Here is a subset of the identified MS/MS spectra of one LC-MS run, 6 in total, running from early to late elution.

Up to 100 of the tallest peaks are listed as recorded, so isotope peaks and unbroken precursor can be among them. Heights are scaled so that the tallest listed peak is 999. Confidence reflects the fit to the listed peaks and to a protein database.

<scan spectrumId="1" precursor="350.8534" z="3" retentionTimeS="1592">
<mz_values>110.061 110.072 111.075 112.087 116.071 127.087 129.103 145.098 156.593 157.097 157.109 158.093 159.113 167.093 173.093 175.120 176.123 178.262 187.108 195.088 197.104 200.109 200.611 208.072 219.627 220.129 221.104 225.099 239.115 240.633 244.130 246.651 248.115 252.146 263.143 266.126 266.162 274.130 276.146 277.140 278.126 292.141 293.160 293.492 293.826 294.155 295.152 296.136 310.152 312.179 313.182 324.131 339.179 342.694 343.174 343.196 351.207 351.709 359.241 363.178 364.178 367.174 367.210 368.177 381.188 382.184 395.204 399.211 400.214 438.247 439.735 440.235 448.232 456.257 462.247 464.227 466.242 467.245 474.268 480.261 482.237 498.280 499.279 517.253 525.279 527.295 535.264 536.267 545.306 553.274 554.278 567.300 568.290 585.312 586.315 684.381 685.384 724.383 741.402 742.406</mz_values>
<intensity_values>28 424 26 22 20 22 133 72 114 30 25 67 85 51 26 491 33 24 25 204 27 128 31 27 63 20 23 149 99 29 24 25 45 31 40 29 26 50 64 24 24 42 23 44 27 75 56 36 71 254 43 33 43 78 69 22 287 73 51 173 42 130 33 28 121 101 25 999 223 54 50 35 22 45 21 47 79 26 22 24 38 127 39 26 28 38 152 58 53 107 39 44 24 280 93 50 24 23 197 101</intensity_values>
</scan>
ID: ATHGVSVSHR
Estimated confidence: secure
Modified residues: none
Molecular formula: C43H71N17O14
Theoretical neutral mass: 1049.5366 Da
Neutral mass: 1049.538 Da
Fragment assignments: {"110.072": "imm. H", "111.075": "imm. H 13C", "112.087": "imm. R-NH3", "129.103": "internal GV-CO", "145.098": "a2+", "156.593": "y2++", "157.097": "internal GV", "157.109": "y1-H2O+", "158.093": "y1-NH3+", "159.113": "internal VS-CO", "167.093": "internal HG-CO", "173.093": "b2+", "175.120": "y1+", "176.123": "y1+ 13C", "187.108": "internal VS", "195.088": "internal HG", "197.104": "internal SH-CO", "200.109": "y3++", "200.611": "y3++ 13C", "221.104": "internal TH-H2O", "225.099": "internal SH", "239.115": "internal TH", "244.130": "internal GVS", "277.140": "b6++", "278.126": "internal THG-H2O", "292.141": "b3-H2O+", "293.160": "y5++", "293.492": "y8+++", "293.826": "y8+++ 13C", "294.155": "internal HGV", "295.152": "y2-NH3+", "296.136": "internal THG", "310.152": "b3+", "312.179": "y2+", "313.182": "y2+ 13C", "339.179": "a4+", "342.694": "y6++", "343.196": "internal GVSV", "367.174": "b4+", "368.177": "b4+ 13C", "381.188": "internal HGVS", "382.184": "y3-NH3+", "395.204": "internal THGV", "399.211": "y3+", "400.214": "y3+ 13C", "438.247": "a5+", "439.735": "y8++", "440.235": "y8++ 13C", "448.232": "b5-H2O+", "466.242": "b5+", "467.245": "b5+ 13C", "498.280": "y4+", "499.279": "y4+ 13C", "525.279": "a6+", "535.264": "b6-H2O+", "536.267": "b6-H2O+ 13C", "553.274": "b6+", "554.278": "b6+ 13C", "567.300": "y5-H2O+", "568.290": "y5-NH3+", "585.312": "y5+", "586.315": "y5+ 13C", "684.381": "y6+", "685.384": "y6+ 13C", "741.402": "y7+", "742.406": "y7+ 13C"}

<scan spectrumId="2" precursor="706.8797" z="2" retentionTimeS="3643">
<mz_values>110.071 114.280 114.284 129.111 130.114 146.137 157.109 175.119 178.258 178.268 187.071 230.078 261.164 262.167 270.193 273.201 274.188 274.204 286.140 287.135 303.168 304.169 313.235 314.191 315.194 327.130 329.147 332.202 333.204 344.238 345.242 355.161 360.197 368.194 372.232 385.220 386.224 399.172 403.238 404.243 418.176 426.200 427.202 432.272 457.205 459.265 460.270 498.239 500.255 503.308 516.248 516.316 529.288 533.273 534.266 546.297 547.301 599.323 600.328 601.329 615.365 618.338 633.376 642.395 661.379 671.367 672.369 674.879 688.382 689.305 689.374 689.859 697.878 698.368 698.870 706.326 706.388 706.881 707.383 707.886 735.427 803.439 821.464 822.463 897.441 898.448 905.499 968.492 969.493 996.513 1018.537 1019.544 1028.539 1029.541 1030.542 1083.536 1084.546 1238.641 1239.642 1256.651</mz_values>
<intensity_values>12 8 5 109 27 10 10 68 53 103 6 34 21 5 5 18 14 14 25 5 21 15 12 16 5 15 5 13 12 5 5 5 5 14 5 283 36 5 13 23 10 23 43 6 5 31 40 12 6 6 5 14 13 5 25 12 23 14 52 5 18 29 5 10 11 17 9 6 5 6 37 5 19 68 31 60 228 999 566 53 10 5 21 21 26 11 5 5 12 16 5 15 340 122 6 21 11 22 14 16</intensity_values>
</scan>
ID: RIDPQTGEVLER
Estimated confidence: secure
Modified residues: none
Molecular formula: C59H101N19O21
Theoretical neutral mass: 1411.7419 Da
Neutral mass: 1411.745 Da
Fragment assignments: {"157.109": "y1-H2O+", "175.119": "y1+", "187.071": "internal GE", "270.193": "b2+", "286.140": "internal GEV", "287.135": "y2-NH3+", "368.194": "b3-NH3+", "385.220": "b3+", "386.224": "b3+ 13C", "516.316": "y4+", "546.297": "b10-H2O++", "697.878": "precursor-H2O++", "698.368": "precursor-NH3++", "698.870": "precursor-NH3++ 13C", "706.881": "precursor++", "707.383": "precursor++ 13C", "707.886": "precursor++ 13C2", "897.441": "b8+", "898.448": "b8+ 13C", "996.513": "b9+", "1028.539": "y9+", "1029.541": "y9+ 13C", "1030.542": "y9+ 13C2", "1238.641": "b11+", "1239.642": "b11+ 13C", "1256.651": "y11+"}

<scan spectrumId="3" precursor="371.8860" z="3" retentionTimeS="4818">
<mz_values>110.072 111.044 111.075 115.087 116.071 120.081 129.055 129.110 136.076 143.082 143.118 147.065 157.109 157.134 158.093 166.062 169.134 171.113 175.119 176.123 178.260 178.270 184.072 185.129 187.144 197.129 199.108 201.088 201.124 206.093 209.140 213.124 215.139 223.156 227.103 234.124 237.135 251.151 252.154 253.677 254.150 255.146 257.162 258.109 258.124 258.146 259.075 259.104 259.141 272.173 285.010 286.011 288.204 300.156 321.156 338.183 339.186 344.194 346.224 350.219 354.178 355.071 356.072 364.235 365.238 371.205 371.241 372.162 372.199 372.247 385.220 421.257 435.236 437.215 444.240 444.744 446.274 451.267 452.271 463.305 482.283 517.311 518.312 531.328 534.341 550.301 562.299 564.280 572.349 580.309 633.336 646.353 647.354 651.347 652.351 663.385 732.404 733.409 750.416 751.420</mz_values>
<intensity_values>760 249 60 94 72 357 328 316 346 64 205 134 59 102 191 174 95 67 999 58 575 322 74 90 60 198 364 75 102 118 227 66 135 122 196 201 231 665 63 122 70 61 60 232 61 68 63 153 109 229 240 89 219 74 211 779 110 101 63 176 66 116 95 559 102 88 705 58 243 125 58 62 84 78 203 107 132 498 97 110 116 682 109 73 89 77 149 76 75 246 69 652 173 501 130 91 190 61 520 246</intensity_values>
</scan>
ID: LLHVAEIYR
Estimated confidence: secure
Modified residues: none
Molecular formula: C52H84N14O13
Theoretical neutral mass: 1112.6342 Da
Neutral mass: 1112.636 Da
Fragment assignments: {"110.072": "imm. H", "111.075": "imm. H 13C", "136.076": "imm. Y", "157.109": "y1-H2O+", "158.093": "y1-NH3+", "175.119": "y1+", "176.123": "y1+ 13C", "300.156": "internal VAE", "321.156": "y2-NH3+", "338.183": "y2+", "339.186": "y2+ 13C", "346.224": "b3-H2O+", "350.219": "internal LHV", "364.235": "b3+", "365.238": "b3+ 13C", "421.257": "internal LHVA", "435.236": "y7-H2O++", "437.215": "internal HVAE", "444.240": "y7++", "444.744": "y7++ 13C", "451.267": "y3+", "452.271": "y3+ 13C", "463.305": "b4+", "534.341": "b5+", "562.299": "y4-H2O+", "580.309": "y4+", "633.336": "y5-H2O+", "651.347": "y5+", "652.351": "y5+ 13C", "663.385": "b6+", "732.404": "y6-H2O+", "733.409": "y6-H2O+ 13C", "750.416": "y6+", "751.420": "y6+ 13C"}

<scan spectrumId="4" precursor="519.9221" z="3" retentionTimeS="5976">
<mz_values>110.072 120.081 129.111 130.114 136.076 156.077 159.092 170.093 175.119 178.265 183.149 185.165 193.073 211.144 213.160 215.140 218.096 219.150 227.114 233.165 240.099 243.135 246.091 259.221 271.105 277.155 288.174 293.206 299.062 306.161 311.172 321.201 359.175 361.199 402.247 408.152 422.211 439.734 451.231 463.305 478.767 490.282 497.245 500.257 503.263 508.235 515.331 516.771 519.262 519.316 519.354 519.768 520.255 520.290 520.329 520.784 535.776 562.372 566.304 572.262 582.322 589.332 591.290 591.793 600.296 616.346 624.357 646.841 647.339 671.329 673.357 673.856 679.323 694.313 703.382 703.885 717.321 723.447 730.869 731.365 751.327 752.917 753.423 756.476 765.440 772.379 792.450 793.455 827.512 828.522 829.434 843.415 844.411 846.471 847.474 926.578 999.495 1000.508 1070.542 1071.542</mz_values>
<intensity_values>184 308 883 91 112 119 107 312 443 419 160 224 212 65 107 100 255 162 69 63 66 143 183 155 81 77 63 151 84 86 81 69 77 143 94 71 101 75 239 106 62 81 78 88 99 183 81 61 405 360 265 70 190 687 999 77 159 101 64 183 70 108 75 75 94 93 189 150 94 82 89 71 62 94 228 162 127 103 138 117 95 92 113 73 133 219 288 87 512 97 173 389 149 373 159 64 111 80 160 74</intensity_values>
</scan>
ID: NMIEAGVATVHEMR
Estimated confidence: secure
Modified residues: none
Molecular formula: C64H108N20O21S2
Theoretical neutral mass: 1556.7439 Da
Neutral mass: 1556.744 Da
Fragment assignments: {"110.072": "imm. H", "175.119": "y1+", "218.096": "a2+", "246.091": "b2+", "306.161": "y2+", "359.175": "b3+", "422.211": "y7++", "500.257": "y9++", "535.776": "y10++", "572.262": "y4+", "591.290": "y11-H2O++", "591.793": "y11-H2O++ 13C", "600.296": "y11++", "671.329": "y5+", "772.379": "y6+", "843.415": "y7+", "844.411": "y7+ 13C", "1070.542": "y10+", "1071.542": "y10+ 13C"}

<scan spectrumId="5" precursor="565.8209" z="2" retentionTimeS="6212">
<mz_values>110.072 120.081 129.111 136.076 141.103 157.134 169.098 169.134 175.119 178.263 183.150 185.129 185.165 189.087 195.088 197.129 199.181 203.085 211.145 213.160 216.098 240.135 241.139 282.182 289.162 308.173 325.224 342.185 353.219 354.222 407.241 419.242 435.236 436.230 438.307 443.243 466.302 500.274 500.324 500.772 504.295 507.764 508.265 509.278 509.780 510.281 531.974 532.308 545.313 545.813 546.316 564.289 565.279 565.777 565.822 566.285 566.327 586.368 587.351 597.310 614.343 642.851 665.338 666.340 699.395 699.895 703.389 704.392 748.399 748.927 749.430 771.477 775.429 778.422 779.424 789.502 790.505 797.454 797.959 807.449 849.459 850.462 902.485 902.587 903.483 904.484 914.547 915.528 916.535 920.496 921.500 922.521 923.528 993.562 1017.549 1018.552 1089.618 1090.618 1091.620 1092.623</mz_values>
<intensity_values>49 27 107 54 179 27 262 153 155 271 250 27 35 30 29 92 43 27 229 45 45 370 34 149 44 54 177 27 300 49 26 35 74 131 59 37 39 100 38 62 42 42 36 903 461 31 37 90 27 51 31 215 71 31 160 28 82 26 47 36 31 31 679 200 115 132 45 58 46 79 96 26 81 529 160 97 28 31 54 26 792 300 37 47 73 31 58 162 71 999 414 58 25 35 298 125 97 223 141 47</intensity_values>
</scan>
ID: LPAALTQFNR
Estimated confidence: secure
Modified residues: none
Molecular formula: C51H83N15O14
Theoretical neutral mass: 1129.6244 Da
Neutral mass: 1129.627 Da
Fragment assignments: {"120.081": "imm. F", "141.103": "internal PA-CO", "157.134": "internal AL-CO", "169.098": "internal PA", "175.119": "y1+", "183.150": "a2+", "185.129": "internal AL", "211.145": "b2+", "240.135": "internal PAA", "241.139": "internal PAA 13C", "282.182": "b3+", "289.162": "y2+", "325.224": "a4+", "353.219": "b4+", "354.222": "b4+ 13C", "436.230": "y3+", "438.307": "a5+", "466.302": "b5+", "500.274": "y9-H2O++", "500.772": "y9-H2O++ 13C", "509.278": "y9++", "509.780": "y9++ 13C", "510.281": "y9++ 13C2", "565.822": "precursor++", "566.327": "precursor++ 13C", "665.338": "y5+", "666.340": "y5+ 13C", "778.422": "y6+", "779.424": "y6+ 13C", "849.459": "y7+", "850.462": "y7+ 13C", "902.485": "y8-H2O+", "920.496": "y8+", "921.500": "y8+ 13C", "1017.549": "y9+", "1018.552": "y9+ 13C"}

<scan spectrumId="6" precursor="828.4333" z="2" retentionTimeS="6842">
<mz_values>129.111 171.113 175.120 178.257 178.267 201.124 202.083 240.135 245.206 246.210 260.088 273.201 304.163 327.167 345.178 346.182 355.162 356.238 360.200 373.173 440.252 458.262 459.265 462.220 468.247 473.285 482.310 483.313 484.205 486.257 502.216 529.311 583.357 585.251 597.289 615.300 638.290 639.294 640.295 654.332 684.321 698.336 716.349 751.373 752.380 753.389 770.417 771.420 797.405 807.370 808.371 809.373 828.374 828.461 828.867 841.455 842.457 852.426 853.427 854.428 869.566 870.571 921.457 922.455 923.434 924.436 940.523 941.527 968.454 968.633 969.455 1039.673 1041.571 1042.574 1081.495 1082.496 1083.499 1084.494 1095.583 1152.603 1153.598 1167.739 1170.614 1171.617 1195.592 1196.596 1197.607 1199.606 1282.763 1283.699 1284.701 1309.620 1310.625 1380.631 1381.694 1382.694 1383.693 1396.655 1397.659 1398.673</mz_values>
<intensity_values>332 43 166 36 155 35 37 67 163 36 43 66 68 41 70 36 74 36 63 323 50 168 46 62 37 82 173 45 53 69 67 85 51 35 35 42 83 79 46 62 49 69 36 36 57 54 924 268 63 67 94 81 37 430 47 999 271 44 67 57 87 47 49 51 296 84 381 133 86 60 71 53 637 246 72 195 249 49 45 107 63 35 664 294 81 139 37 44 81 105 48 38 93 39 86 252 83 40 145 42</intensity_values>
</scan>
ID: LGSDIETVAPAELGQR
Estimated confidence: secure
Modified residues: none
Molecular formula: C70H118N20O26
Theoretical neutral mass: 1654.8526 Da
Neutral mass: 1654.852 Da
Fragment assignments: {"171.113": "b2+", "175.120": "y1+", "201.124": "internal TV", "240.135": "b3-H2O+", "260.088": "internal GSD", "355.162": "b4-H2O+", "360.200": "y3+", "373.173": "b4+", "458.262": "a5+", "459.265": "a5+ 13C", "468.247": "b5-H2O+", "473.285": "y4+", "486.257": "b5+", "597.289": "b6-H2O+", "615.300": "b6+", "698.336": "b7-H2O+", "716.349": "b7+", "770.417": "y7+", "771.420": "y7+ 13C", "797.405": "b8-H2O+", "841.455": "y8+", "842.457": "y8+ 13C", "940.523": "y9+", "941.527": "y9+ 13C", "1041.571": "y10+", "1042.574": "y10+ 13C", "1152.603": "y11-H2O+", "1153.598": "y11-H2O+ 13C", "1170.614": "y11+", "1171.617": "y11+ 13C", "1283.699": "y12+", "1284.701": "y12+ 13C", "1381.694": "y13-NH3+"}
Likely also present: GTVSNLNDTISNFDR/2 at m/z 826.90, with b4+ 345.178, y5+ 638.290, y6+ 751.373, y7+ 852.426, y9+ 1081.495

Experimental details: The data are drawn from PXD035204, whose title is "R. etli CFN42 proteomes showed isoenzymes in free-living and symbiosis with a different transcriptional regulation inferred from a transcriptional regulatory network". The biological source of the sample is Rhizobium etli CFN 42. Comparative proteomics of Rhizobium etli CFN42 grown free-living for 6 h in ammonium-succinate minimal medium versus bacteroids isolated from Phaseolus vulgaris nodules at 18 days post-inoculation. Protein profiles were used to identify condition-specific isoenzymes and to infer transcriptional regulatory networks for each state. Sample details: strain: CFN42; material: free-living cells; setting: free-living culture; time: 6 h growth; medium: minimal medium with ammonium chloride and succinate. Protease for the digest: trypsin. The mass spectrometer used was LTQ, with HCD as the fragmentation method.